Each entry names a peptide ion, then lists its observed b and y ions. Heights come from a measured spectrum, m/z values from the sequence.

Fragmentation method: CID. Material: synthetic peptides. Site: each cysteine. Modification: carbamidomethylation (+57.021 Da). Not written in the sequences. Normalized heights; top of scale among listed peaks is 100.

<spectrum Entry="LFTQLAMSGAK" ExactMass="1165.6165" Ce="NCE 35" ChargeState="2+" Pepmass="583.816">
<mzs>218.150 247.126 261.160 275.171 339.186 362.203 362.207 453.739 490.266 493.244 527.273 564.281 603.350 674.387 677.365 805.424 805.428 892.460 906.471 949.481 1020.518 1053.540</mzs>
<intensities>2 3 19 5 2 24 24 40 7 23 8 52 19 13 29 31 31 5 100 2 9 4</intensities>
<ann>"y2" "y5 2+" "b2" "y3" "y7 2+" "y4" "b3" "y9 2+" "b4" "y5" "y10 2+" "y6" "b5" "b6" "y7" "y8" "b7" "b8" "y9" "b9" "b10" "y10"</ann>
</spectrum>

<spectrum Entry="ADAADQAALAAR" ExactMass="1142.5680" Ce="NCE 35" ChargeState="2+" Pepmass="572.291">
<mzs>175.119 187.071 246.156 258.108 317.193 329.146 350.709 408.222 430.277 444.173 479.259 501.314 536.773 643.268 700.410 714.305 815.437 827.389 886.474 898.427 957.511 969.464 1072.538</mzs>
<intensities>14 6 41 30 91 22 1 4 81 28 50 90 6 40 53 39 100 63 35 41 12 23 1</intensities>
<ann>"y1" "b2" "y2" "b3" "y3" "b4" "y7 2+" "y8 2+" "y4" "b5" "y10 2+" "y5" "y11 2+" "b7" "y7" "b8" "y8" "b9" "y9" "b10" "y10" "b11" "y11"</ann>
</spectrum>

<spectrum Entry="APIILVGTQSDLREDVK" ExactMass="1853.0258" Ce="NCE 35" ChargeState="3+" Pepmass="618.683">
<mzs>181.108 246.181 282.181 361.208 380.222 395.265 437.735 481.251 490.251 508.349 545.280 595.804 607.418 624.315 646.352 664.439 673.849 682.898 730.391 747.420 759.436 765.487 786.933 804.933 843.475 854.467 874.463 892.002 893.545 961.495 980.578 1089.553 1095.604 1190.601 1208.688 1247.623 1346.691 1364.790 1493.832 1608.859</mzs>
<intensities>1 15 8 1 3 11 4 4 1 15 3 14 21 6 1 5 69 2 100 2 2 1 84 40 61 3 1 4 2 1 1 1 2 1 1 1 1 1 1 1</intensities>
<ann>"y3 2+" "y2" "b3" "y3" "y6 2+" "b4" "y7 2+" "y8 2+" "y4" "b5" "y9 2+" "y10 2+" "b6" "y11 2+" "y5" "b7" "y12 2+" "b13 2+" "y13 2+" "b14 2+" "y6" "b8" "y14 2+" "b15 2+" "y15 2+" "b16 2+" "y7" "y16 2+" "b9" "y8" "b10" "y9" "b11" "y10" "b12" "y11" "y12" "b13" "b14" "b15"</ann>
</spectrum>

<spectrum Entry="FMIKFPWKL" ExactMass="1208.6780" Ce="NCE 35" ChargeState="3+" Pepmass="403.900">
<mzs>132.102 260.197 272.168 279.116 334.185 345.702 382.712 392.200 409.750 446.276 466.292 520.295 531.812 539.799 543.329 667.364 690.397 764.416 818.492 931.576 950.496</mzs>
<intensities>1 1 9 15 4 5 1 2 3 2 100 2 25 1 11 2 9 1 1 1 1</intensities>
<ann>"y1" "y2" "y4 2+" "b2" "b5 2+" "y5 2+" "b6 2+" "b3" "y6 2+" "y3" "y7 2+" "b4" "y8 2+" "b8 2+" "y4" "b5" "y5" "b6" "y6" "y7" "b7"</ann>
</spectrum>

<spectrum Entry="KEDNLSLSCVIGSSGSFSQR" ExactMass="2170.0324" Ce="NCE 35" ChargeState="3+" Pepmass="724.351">
<mzs>244.111 258.145 269.143 303.178 341.169 344.169 373.172 390.210 400.711 428.201 444.227 456.712 513.254 524.242 537.278 562.788 573.777 600.299 624.310 630.319 681.331 686.320 687.331 702.345 742.862 745.861 768.363 774.372 786.378 800.415 817.888 842.920 855.396 887.447 891.422 912.417 934.938 998.968 1021.976 1025.501 1047.478 1124.569 1146.546 1259.630 1284.600 1403.683</mzs>
<intensities>5 4 4 8 7 2 8 28 5 7 6 10 19 15 18 8 33 23 33 45 100 32 15 87 6 15 26 21 8 28 31 9 33 6 32 48 8 19 17 15 7 4 23 12 2 1</intensities>
<ann>"b4 2+" "b2" "y4 2+" "y2" "y6 2+" "b6 2+" "b3" "y3" "b7 2+" "y8 2+" "b8 2+" "y9 2+" "y10 2+" "b9 2+" "y4" "y11 2+" "b10 2+" "b5" "y5" "b11 2+" "y6" "y13 2+" "b6" "b13 2+" "y14 2+" "b14 2+" "y7" "b15 2+" "y15 2+" "b7" "b16 2+" "y16 2+" "y8" "b8" "b17 2+" "y9" "b18 2+" "b19 2+" "y19 2+" "y10" "b9" "y11" "b10" "b11" "y12" "b13"</ann>
</spectrum>

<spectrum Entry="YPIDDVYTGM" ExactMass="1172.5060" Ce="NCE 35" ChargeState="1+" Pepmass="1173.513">
<mzs>374.207 471.191 489.234 570.259 604.261 685.286 703.330 800.313 866.393 913.397 967.441 1010.450 1024.462</mzs>
<intensities>4 9 22 5 34 33 100 8 50 3 40 8 27</intensities>
<ann>"b3" "y4" "b4" "y5" "b5" "y6" "b6" "y7" "b7" "y8" "b8" "y9" "b9"</ann>
</spectrum>

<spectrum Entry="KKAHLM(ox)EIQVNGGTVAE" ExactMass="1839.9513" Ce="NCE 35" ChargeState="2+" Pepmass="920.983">
<mzs>318.166 328.234 419.214 465.293 476.235 484.273 533.257 548.303 578.377 647.299 654.858 683.369 711.880 725.413 746.368 757.369 762.404 792.888 811.938 847.456 854.455 856.935 874.427 967.539 987.511 1095.598 1116.553 1194.666 1263.589 1308.709 1365.731 1376.673 1422.752 1513.732 1523.800 1584.769 1622.868 1712.864</mzs>
<intensities>1 1 1 4 1 1 3 3 7 10 3 6 8 10 10 6 18 6 58 100 10 28 11 16 3 11 2 20 2 13 3 1 2 3 1 3 1 1</intensities>
<ann>"y3" "b3" "y4" "b4" "y5" "b8 2+" "y6" "b9 2+" "b5" "y7" "b11 2+" "b12 2+" "b13 2+" "b6" "y8" "y14 2+" "b14 2+" "y15 2+" "b15 2+" "b16 2+" "b7" "y16 2+" "y9" "b8" "y10" "b9" "y11" "b10" "y12" "b11" "b12" "y13" "b13" "y14" "b14" "y15" "b15" "y16"</ann>
</spectrum>

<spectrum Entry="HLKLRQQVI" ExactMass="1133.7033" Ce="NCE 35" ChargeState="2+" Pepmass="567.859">
<mzs>231.170 251.150 322.198 359.229 379.245 388.748 442.787 452.777 487.287 492.329 499.329 502.312 643.389 648.430 756.473 776.489 884.568 904.548 997.652 1003.616</mzs>
<intensities>1 43 1 1 3 1 3 20 2 3 22 100 9 4 25 2 69 1 9 1</intensities>
<ann>"y2" "b2" "y5 2+" "y3" "b3" "b6 2+" "y7 2+" "b7 2+" "y4" "b4" "y8 2+" "b8 2+" "y5" "b5" "y6" "b6" "y7" "b7" "y8" "b8"</ann>
</spectrum>

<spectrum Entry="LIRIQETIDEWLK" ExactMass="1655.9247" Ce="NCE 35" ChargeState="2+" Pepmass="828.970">
<mzs>260.197 377.235 383.277 402.219 446.276 484.300 496.361 517.264 575.319 581.293 606.335 624.419 637.835 690.346 699.375 715.886 753.462 755.917 772.428 803.430 854.509 904.477 967.594 1033.520 1082.620 1161.579 1211.663 1274.663 1397.742 1430.764 1510.826</mzs>
<intensities>6 1 11 1 17 3 3 1 52 1 4 12 1 17 15 9 30 12 9 5 6 14 18 6 100 2 66 7 36 1 35</intensities>
<ann>"y2" "b6 2+" "b3" "y6 2+" "y3" "b8 2+" "b4" "y8 2+" "y4" "y9 2+" "b10 2+" "b5" "y10 2+" "y5" "b11 2+" "y11 2+" "b6" "b12 2+" "y12 2+" "y6" "b7" "y7" "b8" "y8" "b9" "y9" "b10" "y10" "b11" "y11" "b12"</ann>
</spectrum>

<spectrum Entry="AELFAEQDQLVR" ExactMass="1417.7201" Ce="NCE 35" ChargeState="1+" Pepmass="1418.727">
<mzs>461.239 515.330 532.277 630.357 661.319 758.416 789.378 887.458 904.405 958.495 1032.463 1105.564 1145.547 1218.648 1244.616 1347.690</mzs>
<intensities>1 51 1 3 3 29 3 4 4 7 6 7 6 100 4 1</intensities>
<ann>"b4" "y4" "b5" "y5" "b6" "y6" "b7" "y7" "b8" "y8" "b9" "y9" "b10" "y10" "b11" "y11"</ann>
</spectrum>